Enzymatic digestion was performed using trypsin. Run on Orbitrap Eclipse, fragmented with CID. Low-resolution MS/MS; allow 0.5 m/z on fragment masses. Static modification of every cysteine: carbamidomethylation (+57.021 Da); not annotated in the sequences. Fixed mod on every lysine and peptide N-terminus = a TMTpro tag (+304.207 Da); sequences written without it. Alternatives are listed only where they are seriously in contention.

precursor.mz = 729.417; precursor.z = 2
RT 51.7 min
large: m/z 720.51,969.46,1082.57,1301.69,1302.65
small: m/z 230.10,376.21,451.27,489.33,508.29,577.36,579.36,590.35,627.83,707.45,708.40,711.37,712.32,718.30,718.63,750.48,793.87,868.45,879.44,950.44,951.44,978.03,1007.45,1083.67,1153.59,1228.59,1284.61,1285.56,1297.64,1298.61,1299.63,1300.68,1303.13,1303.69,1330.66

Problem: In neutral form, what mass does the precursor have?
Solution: It is 1456.819 Da, since (m/z − 1.00728) × 2 gives that value.

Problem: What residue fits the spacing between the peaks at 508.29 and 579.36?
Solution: A gap of 71.07 fits alanine (A), residue mass 71.04.

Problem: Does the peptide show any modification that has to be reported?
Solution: No modifications to list.

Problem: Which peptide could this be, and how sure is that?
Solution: ALTCEAGK, near certain, 99%

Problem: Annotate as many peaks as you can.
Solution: 376.21: b1, 451.27: y1, 489.33: b2, 508.29: y2, 579.36: y3, 590.35: b3, 708.40: y4, 720.51: p-H2O 2+, 750.48: b4, 868.45: y5, 879.44: b5, 950.44: b6, 969.46: y6, 1007.45: b7, 1082.57: y7, 1083.67: y7 isotope

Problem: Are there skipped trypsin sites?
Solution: Count: 0.